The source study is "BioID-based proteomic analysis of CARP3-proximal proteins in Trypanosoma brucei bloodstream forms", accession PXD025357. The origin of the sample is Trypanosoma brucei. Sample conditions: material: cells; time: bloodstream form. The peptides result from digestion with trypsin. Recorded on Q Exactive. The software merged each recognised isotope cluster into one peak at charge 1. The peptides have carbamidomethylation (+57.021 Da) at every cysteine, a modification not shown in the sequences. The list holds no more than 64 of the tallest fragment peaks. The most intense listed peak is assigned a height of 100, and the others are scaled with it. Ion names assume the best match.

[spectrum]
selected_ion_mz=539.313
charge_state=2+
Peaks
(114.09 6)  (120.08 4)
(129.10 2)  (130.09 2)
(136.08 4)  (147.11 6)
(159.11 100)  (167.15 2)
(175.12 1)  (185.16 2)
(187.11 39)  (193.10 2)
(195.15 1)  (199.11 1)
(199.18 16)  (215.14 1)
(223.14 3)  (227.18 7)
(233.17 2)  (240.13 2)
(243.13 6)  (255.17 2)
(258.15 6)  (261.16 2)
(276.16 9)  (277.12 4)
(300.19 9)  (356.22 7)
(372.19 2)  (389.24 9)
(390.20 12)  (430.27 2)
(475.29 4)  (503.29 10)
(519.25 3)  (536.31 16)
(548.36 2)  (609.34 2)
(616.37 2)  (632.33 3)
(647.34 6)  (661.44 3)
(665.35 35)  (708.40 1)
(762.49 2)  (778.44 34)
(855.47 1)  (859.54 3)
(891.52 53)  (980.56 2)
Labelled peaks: 147.11 = y1 +K, 276.16 = y2 +E, 389.24 = y3 +L, 536.31 = y4 +F, 665.35 = y5 +E, 778.44 = y6 +L, 891.52 = y7 +L, 187.11 = b2 +SV, 300.19 = b3 +L, 129.10 = y1-H2O, 130.09 = y1-NH3, 258.15 = y2-H2O, 647.34 = y5-H2O, 159.11 = a2, 199.18 = internal-LL-CO, 215.14 = internal-LE-CO, 227.18 = internal-LL, 233.17 = internal-FL-CO, 243.13 = internal-LE, 261.16 = internal-FL, 277.12 = internal-EF, 356.22 = internal-LLE, 372.19 = internal-LEF-H2O, 390.20 = internal-LEF, 503.29 = internal-LLEF, 519.25 = internal-EFLE, 120.08 = Imm-F
Candidate: SVLLEFLEK, probability 40%; or SVLELFLEK, probability 30%
These differ by one swap of neighbours.
Observed mass: 1076.611 Da